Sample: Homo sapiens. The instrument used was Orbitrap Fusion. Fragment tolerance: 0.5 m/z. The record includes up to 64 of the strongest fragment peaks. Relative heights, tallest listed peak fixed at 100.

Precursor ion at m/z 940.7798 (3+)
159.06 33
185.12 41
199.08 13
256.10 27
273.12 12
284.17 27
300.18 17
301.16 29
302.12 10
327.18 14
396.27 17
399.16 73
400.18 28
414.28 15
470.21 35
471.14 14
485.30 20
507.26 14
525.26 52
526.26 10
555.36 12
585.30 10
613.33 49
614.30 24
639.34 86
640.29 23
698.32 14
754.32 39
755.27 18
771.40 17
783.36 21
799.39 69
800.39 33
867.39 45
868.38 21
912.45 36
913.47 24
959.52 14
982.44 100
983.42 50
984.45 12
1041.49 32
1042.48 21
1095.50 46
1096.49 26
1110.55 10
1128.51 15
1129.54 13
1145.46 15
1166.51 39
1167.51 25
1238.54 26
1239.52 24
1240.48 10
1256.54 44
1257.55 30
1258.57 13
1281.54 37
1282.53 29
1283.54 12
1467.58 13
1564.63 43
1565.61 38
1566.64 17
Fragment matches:
m/z 185.12: y1+
m/z 300.18: y2+
m/z 525.26: y4+
m/z 639.34: y5+
m/z 754.32: y6+
m/z 867.39: y7+
m/z 982.44: y8+
m/z 1095.50: y9+
m/z 1166.51: y10+
m/z 1281.54: y11+
m/z 1467.58: y12+
m/z 1564.63: y13+
m/z 783.36: y13++
m/z 301.16: b2+
m/z 414.28: b3+
m/z 485.30: b4+
m/z 613.33: b5+
m/z 799.39: b6+
m/z 912.45: b7+
m/z 1041.49: b8+
m/z 1128.51: b9+
m/z 1256.54: b10+
m/z 507.26: y4-H2O+
m/z 396.27: b3-H2O+
m/z 1110.55: b9-H2O+
m/z 1238.54: b10-H2O+
m/z 273.12: a2+
m/z 585.30: a5+
m/z 771.40: a6+
m/z 159.06: imm W
m/z 526.26: y4+ isotope
m/z 614.30: b5+ isotope
m/z 640.29: y5+ isotope
m/z 755.27: y6+ isotope
m/z 800.39: b6+ isotope
m/z 868.38: y7+ isotope
m/z 913.47: b7+ isotope
m/z 983.42: y8+ isotope
m/z 1042.48: b8+ isotope
m/z 1096.49: y9+ isotope
m/z 1129.54: b9+ isotope
m/z 1167.51: y10+ isotope
m/z 1257.55: b10+ isotope
m/z 1282.53: y11+ isotope
m/z 1565.61: y13+ isotope
Match: HYLAQWIESQPWDAIDLDNPQDR(+10.01)
Match confidence: 99%
PTMs: a heavy SILAC label on R23 | Elemental formula: C120[13C]6H180N30[15N]4O40 | Backbone bonds with an ion: 20 of 22 | From protein: Signal transducer and activator of transcription 5A (STAT5A, P42229) | Protein positions: 32-54 | Measured neutral mass: 2819.318 Da